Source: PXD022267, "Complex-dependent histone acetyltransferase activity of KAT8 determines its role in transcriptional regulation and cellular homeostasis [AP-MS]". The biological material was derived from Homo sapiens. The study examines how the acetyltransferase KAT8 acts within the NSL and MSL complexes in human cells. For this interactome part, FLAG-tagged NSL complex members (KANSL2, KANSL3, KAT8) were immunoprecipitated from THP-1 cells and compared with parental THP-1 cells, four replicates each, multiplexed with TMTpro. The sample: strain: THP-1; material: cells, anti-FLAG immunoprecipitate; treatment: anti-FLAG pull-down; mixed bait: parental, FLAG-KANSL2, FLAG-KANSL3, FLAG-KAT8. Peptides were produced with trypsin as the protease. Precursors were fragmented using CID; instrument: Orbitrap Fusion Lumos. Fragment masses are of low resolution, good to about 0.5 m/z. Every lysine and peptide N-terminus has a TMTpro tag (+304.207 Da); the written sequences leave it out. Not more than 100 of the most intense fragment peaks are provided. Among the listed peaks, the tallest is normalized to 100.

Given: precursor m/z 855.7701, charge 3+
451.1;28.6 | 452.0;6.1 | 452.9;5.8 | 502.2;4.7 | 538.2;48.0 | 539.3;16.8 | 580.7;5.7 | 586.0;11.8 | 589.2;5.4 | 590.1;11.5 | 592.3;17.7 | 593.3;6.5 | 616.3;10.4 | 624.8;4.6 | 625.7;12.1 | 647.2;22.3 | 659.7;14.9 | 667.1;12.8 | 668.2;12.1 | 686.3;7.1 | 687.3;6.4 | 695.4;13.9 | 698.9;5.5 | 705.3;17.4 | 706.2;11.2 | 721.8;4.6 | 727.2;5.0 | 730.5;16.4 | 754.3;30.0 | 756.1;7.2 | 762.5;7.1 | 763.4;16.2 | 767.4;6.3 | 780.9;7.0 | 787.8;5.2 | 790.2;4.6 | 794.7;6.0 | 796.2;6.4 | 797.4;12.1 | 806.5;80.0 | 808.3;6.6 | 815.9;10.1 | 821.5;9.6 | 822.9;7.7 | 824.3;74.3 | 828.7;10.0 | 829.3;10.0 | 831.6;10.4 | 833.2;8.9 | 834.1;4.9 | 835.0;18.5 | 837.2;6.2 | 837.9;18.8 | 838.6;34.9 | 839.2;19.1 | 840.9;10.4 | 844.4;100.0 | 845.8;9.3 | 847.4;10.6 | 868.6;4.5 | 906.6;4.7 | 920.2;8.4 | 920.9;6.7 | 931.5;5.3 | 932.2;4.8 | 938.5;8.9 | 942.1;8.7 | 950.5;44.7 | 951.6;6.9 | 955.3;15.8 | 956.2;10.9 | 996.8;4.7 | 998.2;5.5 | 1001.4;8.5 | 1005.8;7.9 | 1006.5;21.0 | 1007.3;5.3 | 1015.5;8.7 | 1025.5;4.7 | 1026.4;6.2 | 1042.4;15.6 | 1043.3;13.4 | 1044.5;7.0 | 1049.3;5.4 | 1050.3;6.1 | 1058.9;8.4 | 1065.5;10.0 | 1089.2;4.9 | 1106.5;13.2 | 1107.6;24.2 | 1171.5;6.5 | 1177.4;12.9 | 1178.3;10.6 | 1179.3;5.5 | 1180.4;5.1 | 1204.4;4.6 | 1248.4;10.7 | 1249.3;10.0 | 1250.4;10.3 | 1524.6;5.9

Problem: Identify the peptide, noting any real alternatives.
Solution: STVLTNGEAAM(+15.99)QSSNSESK (almost certain)

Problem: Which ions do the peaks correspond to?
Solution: y1 at 451.1; y1 isotope at 452.0; y2 at 538.2; y2 isotope at 539.3; b9(2+) at 589.2; b3 at 592.3; b3 isotope at 593.3; b10(2+) at 624.8; y9(2+) at 659.7; y3 at 667.1; b4 at 705.3; y11(2+) at 730.5; y4 at 754.3; y12(2+) at 794.7; b5 at 806.5; y6 at 955.3; y6 isotope at 956.2; y7 at 1042.4; b8 at 1106.5; b9 at 1177.4; b9 isotope at 1178.3; b10 at 1248.4; b10 isotope at 1249.3

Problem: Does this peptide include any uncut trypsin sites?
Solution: There are none.

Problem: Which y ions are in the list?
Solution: y1, y2, y3, y4, y6, y7, y9, y11 and y12.

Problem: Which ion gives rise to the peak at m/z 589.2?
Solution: m/z 589.2 is identified as b9(2+), representing the first 9 residues (STVLTNGEA), charge 2+.